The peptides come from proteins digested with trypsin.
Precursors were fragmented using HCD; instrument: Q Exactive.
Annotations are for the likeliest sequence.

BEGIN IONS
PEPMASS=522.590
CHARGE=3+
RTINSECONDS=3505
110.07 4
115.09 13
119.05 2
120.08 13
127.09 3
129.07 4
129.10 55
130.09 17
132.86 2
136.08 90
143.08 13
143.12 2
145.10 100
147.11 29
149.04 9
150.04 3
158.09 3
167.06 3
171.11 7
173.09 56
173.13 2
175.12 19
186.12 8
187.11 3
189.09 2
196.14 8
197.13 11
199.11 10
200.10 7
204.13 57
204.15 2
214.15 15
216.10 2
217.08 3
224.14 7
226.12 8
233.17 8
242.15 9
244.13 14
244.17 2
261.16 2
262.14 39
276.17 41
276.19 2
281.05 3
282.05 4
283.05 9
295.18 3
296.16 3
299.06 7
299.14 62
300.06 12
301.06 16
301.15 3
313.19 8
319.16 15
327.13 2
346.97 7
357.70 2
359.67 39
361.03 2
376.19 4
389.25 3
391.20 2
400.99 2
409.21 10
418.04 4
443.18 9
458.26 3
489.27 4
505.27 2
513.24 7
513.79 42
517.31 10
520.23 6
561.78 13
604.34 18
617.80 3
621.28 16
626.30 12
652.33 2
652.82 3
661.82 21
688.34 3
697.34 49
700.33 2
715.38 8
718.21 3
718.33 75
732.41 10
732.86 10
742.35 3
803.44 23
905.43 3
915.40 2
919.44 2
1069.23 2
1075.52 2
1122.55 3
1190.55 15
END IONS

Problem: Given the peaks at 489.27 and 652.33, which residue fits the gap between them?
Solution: A residue mass of 163.06, that of tyrosine (Y), matches the observed gap of 163.06.

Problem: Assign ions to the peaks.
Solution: y1 = 147.11, y2 = 204.13, y3 = 319.16, y5 = 489.27, y6 = 652.33, y10 = 1122.55, y10^2 = 561.78, y11^2 = 626.30, y12^2 = 661.82, y13^2 = 697.34, y14^2 = 732.86, b2 = 173.09, b3 = 244.13, y1-H2O = 129.10, y1-NH3 = 130.09, y2-H2O = 186.12, y2-NH3 = 187.11, y3-H2O = 301.15, y12-H2O^2 = 652.82, y13-H2O^2 = 688.34, b3-H2O = 226.12, a2 = 145.10, Imm-Y = 136.08

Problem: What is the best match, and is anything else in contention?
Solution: TAAAEANREYGLDGK (confidence 99%)
Probable co-eluting peptide: QLAQSGAITR (2+), giving y1 = 175.12, b2 = 242.15, y2 = 276.17, b3 = 313.19, y3 = 389.25, y5 = 517.31, y6 = 604.34, y8 = 803.44